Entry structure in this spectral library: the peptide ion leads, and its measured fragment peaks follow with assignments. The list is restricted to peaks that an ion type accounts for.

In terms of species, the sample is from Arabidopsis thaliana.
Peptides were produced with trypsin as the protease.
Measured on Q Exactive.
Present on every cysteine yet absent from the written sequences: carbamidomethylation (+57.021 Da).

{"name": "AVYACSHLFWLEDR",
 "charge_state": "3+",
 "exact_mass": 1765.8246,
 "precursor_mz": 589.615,
 "productMz": [133.04,136.08,143.12,159.09,171.11,175.12,207.11,223.15,225.10,235.11,251.15,290.15,338.18,367.12,385.13,395.14,419.19,456.17,532.27,558.29,681.81,717.33,718.35,798.86,865.42,978.50,1115.57,1202.59],
 "h": [10.0,100.0,88.3,6.3,17.7,44.5,17.8,1.8,10.4,6.9,4.1,25.0,3.6,3.7,8.2,1.6,11.0,6.0,20.0,3.8,6.8,9.6,42.4,1.7,75.4,45.8,12.8,17.4],
 "ann": ["imm(C(cam))","imm(Y)","a2","imm(W)","b2","y1","internal-YA-CO","internal-HL-CO","internal-SH","internal-YA","internal-HL","y2","internal-SHL","internal-CSH-H2O","internal-CSH","internal-YAC","y3","internal-ACSH","y4","y8++","y10++","y11++","y5","y12++","y6","y7","y8","y9"]}
Probability correct: 0.99